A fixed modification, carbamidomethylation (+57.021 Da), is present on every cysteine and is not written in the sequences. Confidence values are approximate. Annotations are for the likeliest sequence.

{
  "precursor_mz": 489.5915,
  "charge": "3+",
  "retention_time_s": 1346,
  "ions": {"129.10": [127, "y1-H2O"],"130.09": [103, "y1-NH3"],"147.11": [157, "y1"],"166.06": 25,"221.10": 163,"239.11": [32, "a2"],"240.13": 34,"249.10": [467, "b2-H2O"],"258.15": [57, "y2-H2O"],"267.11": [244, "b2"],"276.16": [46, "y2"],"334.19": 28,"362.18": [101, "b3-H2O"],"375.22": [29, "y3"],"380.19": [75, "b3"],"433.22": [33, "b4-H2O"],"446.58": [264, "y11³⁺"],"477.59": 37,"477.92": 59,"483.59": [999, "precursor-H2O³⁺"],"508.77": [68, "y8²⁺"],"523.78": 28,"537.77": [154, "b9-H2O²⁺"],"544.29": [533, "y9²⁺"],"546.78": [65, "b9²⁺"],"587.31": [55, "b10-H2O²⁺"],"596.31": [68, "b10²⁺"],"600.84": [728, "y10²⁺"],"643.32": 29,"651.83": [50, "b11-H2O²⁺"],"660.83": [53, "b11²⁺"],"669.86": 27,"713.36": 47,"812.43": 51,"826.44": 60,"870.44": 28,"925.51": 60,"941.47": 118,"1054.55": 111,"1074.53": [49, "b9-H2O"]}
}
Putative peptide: EHIANLREEVEK
Probability: 0.99
Elemental formula: C62H103N19O22 | Monoisotopic mass: 1465.7525 Da | Precursor error: +0.1 ppm | Matched intensity: 83% | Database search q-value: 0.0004 | From protein: AAA ATPase forming ring-shaped complexes (mpa, A0A0D8FXC0) | Taxon: Ferrimicrobium acidiphilum | Observed mass: 1465.753 Da | Residues the ladder does not order: N5-E9

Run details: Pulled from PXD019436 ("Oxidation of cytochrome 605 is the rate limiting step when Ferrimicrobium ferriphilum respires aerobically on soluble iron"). Organism of origin: Ferrimicrobium acidiphilum DSM 19497. Conditions of this sample: run type: fraction series; strain: DSM 19497; material: cells; fraction: basic reverse phase fraction 04. Proteins were cut into peptides with trypsin. Mass spectrometer: Orbitrap Fusion. Fragmentation method: HCD.